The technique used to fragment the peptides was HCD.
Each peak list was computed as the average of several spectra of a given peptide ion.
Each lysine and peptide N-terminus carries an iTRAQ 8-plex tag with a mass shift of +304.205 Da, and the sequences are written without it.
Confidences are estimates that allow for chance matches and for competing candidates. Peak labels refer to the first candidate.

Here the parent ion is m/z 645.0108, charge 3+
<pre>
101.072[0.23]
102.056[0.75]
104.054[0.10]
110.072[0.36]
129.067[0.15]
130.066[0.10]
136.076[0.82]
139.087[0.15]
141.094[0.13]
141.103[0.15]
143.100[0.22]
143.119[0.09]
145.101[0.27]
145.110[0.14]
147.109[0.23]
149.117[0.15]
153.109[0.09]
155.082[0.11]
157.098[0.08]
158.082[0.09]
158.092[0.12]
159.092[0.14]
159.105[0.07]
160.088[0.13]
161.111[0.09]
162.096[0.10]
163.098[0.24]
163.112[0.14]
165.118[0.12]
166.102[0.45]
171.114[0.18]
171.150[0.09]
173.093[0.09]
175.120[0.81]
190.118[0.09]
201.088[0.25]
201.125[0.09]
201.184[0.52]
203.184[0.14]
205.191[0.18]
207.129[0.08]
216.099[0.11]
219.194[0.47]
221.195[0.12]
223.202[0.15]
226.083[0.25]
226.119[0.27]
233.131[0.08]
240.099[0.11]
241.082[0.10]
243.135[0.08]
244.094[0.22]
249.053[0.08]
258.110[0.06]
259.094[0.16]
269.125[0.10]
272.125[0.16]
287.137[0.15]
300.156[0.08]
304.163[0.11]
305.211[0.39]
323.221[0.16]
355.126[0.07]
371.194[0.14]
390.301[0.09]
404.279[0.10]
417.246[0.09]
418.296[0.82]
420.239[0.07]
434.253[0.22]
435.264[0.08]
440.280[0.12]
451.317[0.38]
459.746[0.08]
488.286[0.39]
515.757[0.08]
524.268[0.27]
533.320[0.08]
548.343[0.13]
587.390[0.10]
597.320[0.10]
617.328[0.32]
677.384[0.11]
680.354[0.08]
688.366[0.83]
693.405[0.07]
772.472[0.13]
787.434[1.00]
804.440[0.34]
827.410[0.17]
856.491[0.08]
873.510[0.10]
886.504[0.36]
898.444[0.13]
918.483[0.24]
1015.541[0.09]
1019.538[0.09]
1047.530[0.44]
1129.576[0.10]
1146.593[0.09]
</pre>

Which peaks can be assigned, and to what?
| m/z | ion |
|---|---|
| 175.120 | y1 |
| 304.163 | y2 |
| 417.246 | y3 |
| 488.286 | y4 |
| 617.328 | y5 |
| 688.366 | y6 |
| 787.434 | y7 |
| 886.504 | y8 |
| 1015.541 | y9 |
| 1129.576 | y10 |
| 418.296 | b1 |
| 804.440 | b4 |
| 918.483 | b5 |
| 1047.530 | b6 |
| 1146.593 | b7 |
| 158.092 | y1-NH3 |
| 287.137 | y2-NH3 |
| 390.301 | a1 |
| 1019.538 | a6 |
| 272.125 | internal-AEA |
| 300.156 | internal-VAE |
| 371.194 | internal-VAEA |
| 101.072 | immonium Q |
| 102.056 | immonium E |
| 305.211 | cleaved tag |

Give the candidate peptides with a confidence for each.
LEEQNEVVAEAIER
Estimated probability: 99%

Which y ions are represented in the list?
y1, y2, y3, y4, y5, y6, y7, y8, y9 and y10.